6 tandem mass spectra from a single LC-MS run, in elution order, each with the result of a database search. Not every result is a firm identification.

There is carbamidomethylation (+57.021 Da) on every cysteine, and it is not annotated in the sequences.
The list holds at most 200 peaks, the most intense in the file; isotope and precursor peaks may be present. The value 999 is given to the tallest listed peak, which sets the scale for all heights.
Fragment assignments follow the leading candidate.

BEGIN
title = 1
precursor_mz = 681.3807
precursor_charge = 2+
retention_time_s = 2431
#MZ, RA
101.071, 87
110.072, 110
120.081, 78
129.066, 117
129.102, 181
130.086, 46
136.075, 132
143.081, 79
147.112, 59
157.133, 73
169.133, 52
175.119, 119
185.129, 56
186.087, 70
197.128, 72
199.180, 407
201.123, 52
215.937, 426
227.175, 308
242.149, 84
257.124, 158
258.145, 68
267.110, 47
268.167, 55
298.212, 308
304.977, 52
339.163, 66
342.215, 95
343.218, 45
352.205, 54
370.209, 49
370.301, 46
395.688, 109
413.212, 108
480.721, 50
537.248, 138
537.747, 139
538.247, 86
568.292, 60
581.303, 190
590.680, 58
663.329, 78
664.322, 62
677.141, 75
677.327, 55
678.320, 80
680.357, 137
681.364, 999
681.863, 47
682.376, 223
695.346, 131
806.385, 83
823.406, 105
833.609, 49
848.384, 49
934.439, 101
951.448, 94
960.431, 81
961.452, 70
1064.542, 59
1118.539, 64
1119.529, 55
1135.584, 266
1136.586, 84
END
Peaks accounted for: y1 at 147.112 | y3 at 413.212 | y5 at 581.303 | y6 at 695.346 | y7 at 823.406 | y9 at 1064.542 | y10 at 1135.584 | y10++ at 568.292 | b2 at 227.175 | b3 at 298.212 | y1-H2O at 129.102 | y1-NH3 at 130.086 | y2-H2O at 258.145 | y6-NH3 at 678.320 | y7-NH3 at 806.385 | y8-NH3 at 934.439 | a2 at 199.180 | internal IA-CO at 157.133 | internal IA at 185.129 | internal LQ at 242.149 | internal QQ at 257.124 | internal HE at 267.110 | internal LQQ at 370.209 | Q immonium at 101.071 | H immonium at 110.072 | y10 isotope at 1136.586
Candidate: LIALQQNPAHEK
Probability correct: 0.99
Theoretical neutral mass: 1360.7463 Da; Precursor error: +0.4 ppm; Cleavages seen: 7 of 11; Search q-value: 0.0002; Order not fixed by the main ion series: L4-Q5, P8-A9, H10-E11

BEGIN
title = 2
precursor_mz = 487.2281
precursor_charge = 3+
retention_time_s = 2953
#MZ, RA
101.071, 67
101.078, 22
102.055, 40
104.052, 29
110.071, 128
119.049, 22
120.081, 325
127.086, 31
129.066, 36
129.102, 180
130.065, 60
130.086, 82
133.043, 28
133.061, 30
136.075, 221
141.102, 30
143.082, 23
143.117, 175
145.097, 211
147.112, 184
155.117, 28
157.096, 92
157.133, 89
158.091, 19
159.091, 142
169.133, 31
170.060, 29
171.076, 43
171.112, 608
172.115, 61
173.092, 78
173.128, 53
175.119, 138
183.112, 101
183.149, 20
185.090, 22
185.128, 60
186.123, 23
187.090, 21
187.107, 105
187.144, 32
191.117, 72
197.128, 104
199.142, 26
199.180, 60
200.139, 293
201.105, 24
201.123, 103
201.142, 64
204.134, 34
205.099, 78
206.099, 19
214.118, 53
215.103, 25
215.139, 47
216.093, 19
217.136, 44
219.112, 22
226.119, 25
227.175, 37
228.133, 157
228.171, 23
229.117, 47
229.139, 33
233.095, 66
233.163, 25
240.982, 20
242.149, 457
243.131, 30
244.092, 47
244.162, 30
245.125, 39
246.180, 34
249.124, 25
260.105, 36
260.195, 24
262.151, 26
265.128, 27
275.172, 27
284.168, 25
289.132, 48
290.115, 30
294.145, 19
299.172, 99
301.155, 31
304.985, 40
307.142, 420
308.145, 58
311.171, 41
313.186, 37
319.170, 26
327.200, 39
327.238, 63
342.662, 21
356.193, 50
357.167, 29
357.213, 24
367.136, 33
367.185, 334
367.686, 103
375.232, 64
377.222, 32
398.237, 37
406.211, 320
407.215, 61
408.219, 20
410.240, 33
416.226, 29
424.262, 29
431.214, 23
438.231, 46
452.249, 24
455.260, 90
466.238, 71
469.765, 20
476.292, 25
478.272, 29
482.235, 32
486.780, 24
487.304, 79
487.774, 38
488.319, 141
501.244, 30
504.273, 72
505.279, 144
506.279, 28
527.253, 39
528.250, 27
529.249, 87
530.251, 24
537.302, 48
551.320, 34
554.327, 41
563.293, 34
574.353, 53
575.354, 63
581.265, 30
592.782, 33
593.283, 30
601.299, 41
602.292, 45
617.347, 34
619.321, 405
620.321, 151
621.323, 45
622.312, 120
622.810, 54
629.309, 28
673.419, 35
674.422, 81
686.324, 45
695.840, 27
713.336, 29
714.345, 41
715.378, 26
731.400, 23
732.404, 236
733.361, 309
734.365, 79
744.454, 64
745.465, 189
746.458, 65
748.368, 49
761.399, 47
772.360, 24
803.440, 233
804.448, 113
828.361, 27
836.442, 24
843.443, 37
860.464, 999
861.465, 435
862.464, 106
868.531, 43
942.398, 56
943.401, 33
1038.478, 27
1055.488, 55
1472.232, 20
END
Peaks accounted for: y1 at 147.112 | y4 at 505.279 | y5 at 619.321 | y6 at 732.404 | y1-H2O at 129.102 | y1-NH3 at 130.086 | y5-H2O at 601.299 | y5-NH3 at 602.292 | y5-H2O++ at 301.155 | y6-NH3 at 715.378 | M immonium at 104.052 | F immonium at 120.081 | y4 isotope at 506.279 | y5 isotope at 620.321 | y5 2nd isotope at 621.323
Candidate: SFM(+15.99)NTMLNSRDK
Probability correct: 0.60
Next best: another sequence or form (0.40)

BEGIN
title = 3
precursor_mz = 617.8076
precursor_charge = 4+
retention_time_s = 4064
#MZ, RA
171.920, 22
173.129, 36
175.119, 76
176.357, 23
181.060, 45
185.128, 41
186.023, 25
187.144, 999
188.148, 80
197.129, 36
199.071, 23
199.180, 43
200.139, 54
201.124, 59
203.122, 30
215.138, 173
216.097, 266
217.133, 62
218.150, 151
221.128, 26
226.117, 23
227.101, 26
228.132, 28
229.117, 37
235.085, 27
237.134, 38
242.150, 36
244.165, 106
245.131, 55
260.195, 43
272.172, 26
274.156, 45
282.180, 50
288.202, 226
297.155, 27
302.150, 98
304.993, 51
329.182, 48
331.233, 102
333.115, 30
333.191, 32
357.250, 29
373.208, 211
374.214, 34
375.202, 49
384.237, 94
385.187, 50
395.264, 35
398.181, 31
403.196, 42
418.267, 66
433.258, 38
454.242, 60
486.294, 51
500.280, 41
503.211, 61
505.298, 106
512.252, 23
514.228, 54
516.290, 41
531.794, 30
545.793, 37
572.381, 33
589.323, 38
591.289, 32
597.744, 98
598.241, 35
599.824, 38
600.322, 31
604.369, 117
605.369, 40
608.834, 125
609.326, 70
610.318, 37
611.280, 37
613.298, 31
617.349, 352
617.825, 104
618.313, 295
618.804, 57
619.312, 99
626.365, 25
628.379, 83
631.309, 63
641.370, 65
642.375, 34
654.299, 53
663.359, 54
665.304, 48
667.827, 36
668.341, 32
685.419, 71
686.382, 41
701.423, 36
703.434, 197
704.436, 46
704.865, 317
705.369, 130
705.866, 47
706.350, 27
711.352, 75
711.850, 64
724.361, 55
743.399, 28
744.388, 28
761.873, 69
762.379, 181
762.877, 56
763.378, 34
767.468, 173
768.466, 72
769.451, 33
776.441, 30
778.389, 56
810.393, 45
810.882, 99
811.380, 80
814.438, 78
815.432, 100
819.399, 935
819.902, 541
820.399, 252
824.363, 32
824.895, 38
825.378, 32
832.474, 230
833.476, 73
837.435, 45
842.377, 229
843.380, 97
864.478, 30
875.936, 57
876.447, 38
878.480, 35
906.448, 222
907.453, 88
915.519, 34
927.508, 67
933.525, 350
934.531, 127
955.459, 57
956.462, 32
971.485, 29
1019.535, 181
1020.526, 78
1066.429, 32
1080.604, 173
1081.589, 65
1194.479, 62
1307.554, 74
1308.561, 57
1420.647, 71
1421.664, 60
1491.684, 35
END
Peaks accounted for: y1 at 175.119 | y2 at 288.202 | y4 at 500.280 | y5 at 628.379 | y6 at 743.399 | y7 at 814.438 | y8 at 927.508 | y9++ at 545.793 | y10++ at 610.318 | y11++ at 667.827 | y12++ at 711.352 | y13++ at 761.873 | b2 at 185.128 | b6 at 686.382 | b7 at 815.432 | b4-NH3++ at 197.129 | parent-H2O++++ at 613.298 | y12++ isotope at 711.850
Candidate: ALKPFEEMTSDEYLADKPDLR
Probability correct: 0.90
Theoretical neutral mass: 2467.1941 Da; Precursor error: +2.9 ppm; Cleavages seen: 15 of 20; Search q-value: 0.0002; Order not fixed by the main ion series: A1-L2, K3-E6, P18-D19

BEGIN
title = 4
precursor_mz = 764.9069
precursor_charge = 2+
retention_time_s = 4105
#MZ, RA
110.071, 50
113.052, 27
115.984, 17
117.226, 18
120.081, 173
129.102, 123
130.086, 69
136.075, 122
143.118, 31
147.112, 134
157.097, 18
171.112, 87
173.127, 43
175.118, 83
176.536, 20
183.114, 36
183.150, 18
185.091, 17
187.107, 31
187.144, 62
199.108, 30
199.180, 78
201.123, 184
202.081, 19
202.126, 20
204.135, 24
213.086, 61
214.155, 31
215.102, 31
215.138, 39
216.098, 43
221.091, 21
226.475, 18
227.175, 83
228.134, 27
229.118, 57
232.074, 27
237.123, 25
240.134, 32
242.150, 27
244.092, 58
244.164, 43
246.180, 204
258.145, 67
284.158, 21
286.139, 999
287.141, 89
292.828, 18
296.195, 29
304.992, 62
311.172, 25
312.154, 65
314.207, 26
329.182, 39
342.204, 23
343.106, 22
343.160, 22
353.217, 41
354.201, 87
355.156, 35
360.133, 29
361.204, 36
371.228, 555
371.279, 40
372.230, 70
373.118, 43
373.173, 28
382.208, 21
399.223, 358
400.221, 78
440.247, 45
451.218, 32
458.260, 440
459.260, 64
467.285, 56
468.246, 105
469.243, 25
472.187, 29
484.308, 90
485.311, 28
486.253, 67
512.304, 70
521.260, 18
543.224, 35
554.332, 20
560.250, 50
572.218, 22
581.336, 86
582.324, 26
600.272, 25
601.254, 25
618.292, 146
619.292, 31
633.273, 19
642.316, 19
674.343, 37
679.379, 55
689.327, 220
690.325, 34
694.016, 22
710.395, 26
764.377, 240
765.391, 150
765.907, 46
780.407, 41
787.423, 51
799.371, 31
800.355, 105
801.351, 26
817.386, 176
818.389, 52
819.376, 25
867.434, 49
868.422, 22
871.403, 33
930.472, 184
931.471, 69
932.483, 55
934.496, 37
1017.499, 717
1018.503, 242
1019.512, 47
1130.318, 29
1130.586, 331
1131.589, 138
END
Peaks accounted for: y1 at 147.112 | y2 at 246.180 | y3 at 361.204 | y4 at 458.260 | y5 at 618.292 | y6 at 689.327 | y7 at 817.386 | y8 at 930.472 | y9 at 1017.499 | y10 at 1130.586 | b2 at 171.112 | b3 at 286.139 | b4 at 399.223 | b5 at 512.304 | y1-H2O at 129.102 | y1-NH3 at 130.086 | y4-H2O at 440.247 | y7-H2O at 799.371 | y7-NH3 at 800.355 | a2 at 143.118 | a3 at 258.145 | a4 at 371.228 | a5 at 484.308 | internal IS-CO at 173.127 | internal IS-H2O at 183.114 | internal PD-CO at 185.091 | internal DV-CO at 187.107 | internal II-CO at 199.180 | internal IS at 201.123 | internal PD at 213.086 | internal LQ-CO at 214.155 | internal DV at 215.102 | internal II at 227.175 | internal DI at 229.118 | internal AC at 232.074 | internal LQ at 242.150 | internal IIS-H2O at 296.195 | internal SLQ-H2O at 311.172 | internal PDV at 312.154 | internal IIS at 314.207 | internal SLQ at 329.182 | internal DII at 342.204 | internal QAC at 360.133 | internal CPD at 373.118 | internal SLQA at 400.221 | internal CPDV at 472.187 | internal IS isotope at 202.126 | b3 isotope at 287.141 | a4 isotope at 372.230 | y4 isotope at 459.260 | a5 isotope at 485.311 | y5 isotope at 619.292 | y6 isotope at 690.325 | y7 isotope at 818.389 | y8 isotope at 931.471 | y8 2nd isotope at 932.483 | y9 isotope at 1018.503 | y9 2nd isotope at 1019.512 | y10 isotope at 1131.589
Candidate: LGDIISLQACPDVK
Probability correct: 0.99
Theoretical neutral mass: 1527.7967 Da; Precursor error: +1.7 ppm; Cleavages seen: 12 of 13; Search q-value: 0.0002; Order not fixed by the main ion series: L1-G2

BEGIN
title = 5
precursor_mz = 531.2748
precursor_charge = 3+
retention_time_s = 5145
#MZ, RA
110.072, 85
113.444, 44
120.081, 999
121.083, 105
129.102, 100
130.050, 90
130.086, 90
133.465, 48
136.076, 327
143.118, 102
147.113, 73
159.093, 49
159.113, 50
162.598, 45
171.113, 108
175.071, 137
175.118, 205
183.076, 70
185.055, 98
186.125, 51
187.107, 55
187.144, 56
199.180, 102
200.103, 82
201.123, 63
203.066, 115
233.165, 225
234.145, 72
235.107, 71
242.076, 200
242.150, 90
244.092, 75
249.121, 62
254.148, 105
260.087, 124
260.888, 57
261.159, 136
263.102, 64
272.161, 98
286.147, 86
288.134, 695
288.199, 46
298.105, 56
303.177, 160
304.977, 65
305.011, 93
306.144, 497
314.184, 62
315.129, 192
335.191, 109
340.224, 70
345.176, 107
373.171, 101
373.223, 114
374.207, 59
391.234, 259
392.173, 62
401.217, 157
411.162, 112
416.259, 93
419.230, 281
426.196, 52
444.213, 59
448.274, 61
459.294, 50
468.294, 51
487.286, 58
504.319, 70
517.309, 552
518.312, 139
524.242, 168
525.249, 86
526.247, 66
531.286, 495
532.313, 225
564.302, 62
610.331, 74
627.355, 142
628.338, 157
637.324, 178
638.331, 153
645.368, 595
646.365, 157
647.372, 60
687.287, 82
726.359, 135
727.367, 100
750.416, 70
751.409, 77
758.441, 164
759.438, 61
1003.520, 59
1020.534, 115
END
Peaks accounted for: y1 at 175.118 | y2 at 303.177 | y3 at 416.259 | y4 at 517.309 | y5 at 645.368 | y6 at 758.441 | y8 at 1020.534 | y10++ at 610.331 | b2 at 203.066 | b3 at 260.087 | b4 at 373.171 | b5 at 444.213 | b7 at 687.287 | y2-NH3 at 286.147 | y5-H2O at 627.355 | y5-NH3 at 628.338 | y5-H2O++ at 314.184 | y8-NH3 at 1003.520 | b2-H2O at 185.055 | b3-H2O at 242.076 | b5-H2O at 426.196 | a2 at 175.071 | a4 at 345.176 | internal GIA at 242.150 | internal AQD at 315.129 | F immonium at 120.081 | F immonium isotope at 121.083 | y4 isotope at 518.312 | y6 isotope at 759.438
Candidate: DSGIAQDFLQTLQR
Probability correct: 0.99
Theoretical neutral mass: 1590.8002 Da; Precursor error: +1.5 ppm; Cleavages seen: 12 of 13; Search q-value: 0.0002; Order not fixed by the main ion series: D1-S2
Probable co-eluting peptide: DSHALLLLYDITSK (3+), giving y1 at 147.113 | y2 at 234.145 | y3 at 335.191 | b4 at 411.162 | y4 at 448.274 | b5 at 524.242 | b6 at 637.324 | b7 at 750.416

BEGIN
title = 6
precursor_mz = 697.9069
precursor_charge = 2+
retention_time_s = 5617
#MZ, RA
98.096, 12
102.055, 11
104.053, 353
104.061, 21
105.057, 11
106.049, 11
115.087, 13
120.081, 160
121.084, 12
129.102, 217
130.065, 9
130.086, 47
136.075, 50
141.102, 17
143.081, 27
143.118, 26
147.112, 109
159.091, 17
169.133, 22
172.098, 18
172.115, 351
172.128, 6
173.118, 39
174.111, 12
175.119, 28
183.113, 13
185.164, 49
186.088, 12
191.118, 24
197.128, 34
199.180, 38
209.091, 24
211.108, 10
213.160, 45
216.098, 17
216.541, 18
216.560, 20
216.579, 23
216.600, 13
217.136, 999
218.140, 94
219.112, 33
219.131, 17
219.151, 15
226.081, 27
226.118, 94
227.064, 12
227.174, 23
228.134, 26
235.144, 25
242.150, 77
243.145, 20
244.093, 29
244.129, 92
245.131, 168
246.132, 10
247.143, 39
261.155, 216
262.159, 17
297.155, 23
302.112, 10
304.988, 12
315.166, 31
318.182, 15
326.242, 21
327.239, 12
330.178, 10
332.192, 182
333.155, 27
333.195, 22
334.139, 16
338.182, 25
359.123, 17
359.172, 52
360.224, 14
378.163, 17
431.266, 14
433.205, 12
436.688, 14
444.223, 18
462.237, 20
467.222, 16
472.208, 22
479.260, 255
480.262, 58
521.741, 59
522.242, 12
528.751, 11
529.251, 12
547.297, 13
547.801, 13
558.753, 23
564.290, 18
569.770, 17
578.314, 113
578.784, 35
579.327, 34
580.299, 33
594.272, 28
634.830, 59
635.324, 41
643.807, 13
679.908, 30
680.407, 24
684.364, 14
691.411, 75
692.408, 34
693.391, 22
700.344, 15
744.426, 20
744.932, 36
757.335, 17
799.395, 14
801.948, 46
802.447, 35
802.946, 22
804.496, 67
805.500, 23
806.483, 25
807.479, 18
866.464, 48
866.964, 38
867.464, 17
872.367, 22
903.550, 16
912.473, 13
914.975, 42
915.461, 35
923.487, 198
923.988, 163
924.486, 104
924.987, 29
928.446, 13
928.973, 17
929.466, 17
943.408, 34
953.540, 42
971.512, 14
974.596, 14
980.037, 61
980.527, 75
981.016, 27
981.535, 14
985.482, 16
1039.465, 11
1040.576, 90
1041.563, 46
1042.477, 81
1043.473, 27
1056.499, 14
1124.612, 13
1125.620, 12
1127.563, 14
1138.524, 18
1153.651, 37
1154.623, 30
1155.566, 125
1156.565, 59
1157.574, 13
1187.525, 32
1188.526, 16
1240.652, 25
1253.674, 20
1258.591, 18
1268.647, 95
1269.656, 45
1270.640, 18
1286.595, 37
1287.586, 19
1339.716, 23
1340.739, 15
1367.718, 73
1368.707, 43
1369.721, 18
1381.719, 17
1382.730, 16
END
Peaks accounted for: y1 at 175.119 | y2 at 338.182 | y3 at 467.222 | y4 at 580.299 | y5 at 693.391 | y6 at 806.483 | y7 at 953.540 | y8 at 1040.576 | y9 at 1153.651 | b2 at 143.081 | b3 at 242.150 | a2 at 115.087 | E immonium at 102.055 | F immonium at 120.081 | Y immonium at 136.075 | F immonium isotope at 121.084 | y6 isotope at 807.479
Candidate: AAVISFLLLEYR
Probability correct: 0.90
Theoretical neutral mass: 1393.7969 Da; Precursor error: +1.7 ppm; Cleavages seen: 10 of 11; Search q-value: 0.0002; Order not fixed by the main ion series: none

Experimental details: For digestion, trypsin was used. Acquisition details: instrument Q Exactive HF-X, fragmentation HCD.